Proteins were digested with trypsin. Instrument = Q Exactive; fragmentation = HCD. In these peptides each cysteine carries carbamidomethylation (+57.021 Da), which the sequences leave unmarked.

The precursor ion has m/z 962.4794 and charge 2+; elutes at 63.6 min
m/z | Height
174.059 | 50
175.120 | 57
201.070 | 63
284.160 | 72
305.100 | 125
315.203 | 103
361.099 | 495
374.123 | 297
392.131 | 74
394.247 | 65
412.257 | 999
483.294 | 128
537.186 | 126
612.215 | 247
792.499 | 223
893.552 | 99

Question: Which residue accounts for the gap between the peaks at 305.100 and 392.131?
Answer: Subtraction gives 87.031, which matches the residue mass of serine (S) (87.032).

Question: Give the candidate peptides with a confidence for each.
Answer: (ac)-MMSYGYQQTPIVAPPAK
ID confidence: almost certain, 99%
Could also be: none close

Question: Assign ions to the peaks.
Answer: 174.06 b(1), 305.10 b(2), 315.20 y(3), 374.12 b(3)-H2O, 392.13 b(3), 394.25 y(4)-H2O, 412.26 y(4), 483.29 y(5), 537.19 b(4)-H2O, 612.22 b(5), 792.50 y(8), 893.55 y(9)

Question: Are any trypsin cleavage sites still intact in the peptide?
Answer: Zero.

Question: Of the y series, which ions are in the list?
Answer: y3, y4, y5, y8 and y9.